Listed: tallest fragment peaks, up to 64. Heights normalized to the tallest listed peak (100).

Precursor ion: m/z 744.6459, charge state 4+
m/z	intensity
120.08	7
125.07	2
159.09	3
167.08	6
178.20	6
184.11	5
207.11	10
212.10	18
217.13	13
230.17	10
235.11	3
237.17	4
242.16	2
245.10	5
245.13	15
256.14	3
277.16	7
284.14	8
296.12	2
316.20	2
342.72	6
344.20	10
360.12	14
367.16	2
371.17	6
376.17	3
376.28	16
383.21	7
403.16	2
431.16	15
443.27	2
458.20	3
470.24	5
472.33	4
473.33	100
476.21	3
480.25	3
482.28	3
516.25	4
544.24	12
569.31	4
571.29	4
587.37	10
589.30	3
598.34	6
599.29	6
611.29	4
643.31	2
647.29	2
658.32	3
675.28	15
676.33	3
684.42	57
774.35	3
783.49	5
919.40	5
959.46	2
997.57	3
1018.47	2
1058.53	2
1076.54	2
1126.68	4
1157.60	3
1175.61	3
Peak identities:
376.28 y1
473.33 y2
237.17 y2(2+)
587.37 y3
684.42 y4
342.72 y4(2+)
783.49 y5
1126.68 y8
235.11 b2
1076.54 b10
1175.61 b11
476.21 b5-H2O
589.30 b6-H2O
676.33 b7-H2O
959.46 b9-H2O
1058.53 b10-H2O
1157.60 b11-H2O
207.11 a2
184.11 internal-PN-CO
212.10 internal-PN
217.13 internal-PF-CO
245.10 internal-PM[Oxidation]
245.13 internal-PF
256.14 internal-PW-CO
284.14 internal-PW
344.20 internal-PFV
360.12 internal-PM[Oxidation]D
371.17 internal-SPW
376.17 internal-MPF
383.21 internal-PWV
431.16 internal-PM[Oxidation]DA
443.27 internal-PFVV
470.24 internal-SPWV
482.28 internal-PWVV
544.24 internal-PM[Oxidation]DAL
675.28 internal-PM[Oxidation]DALM
120.08 Imm-F
159.09 Imm-W
230.17 intact tag
What it could be: {"SFGTTISPWVVPM[Oxidation]DALMPFVVPNPK[TMT6plex]": 0.45, "SFGTTISPWVVPMDALM[Oxidation]PFVVPNPK[TMT6plex]": 0.45}
The peaks do not settle the modification site.
Protein: Fumarylacetoacetase (Fah, P35505)

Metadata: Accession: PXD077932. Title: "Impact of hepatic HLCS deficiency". The sample was obtained from Mus musculus. Recorded for this sample: run type: fraction series; material: liver; genotype: Hlcs floxed; time: 24 h fasted; tmt mix: eGFP-injected control and iCre-injected Hlcs liver knockout; fraction: 11. Peptides were produced with trypsin as the protease. Acquired on Orbitrap Fusion Lumos with HCD.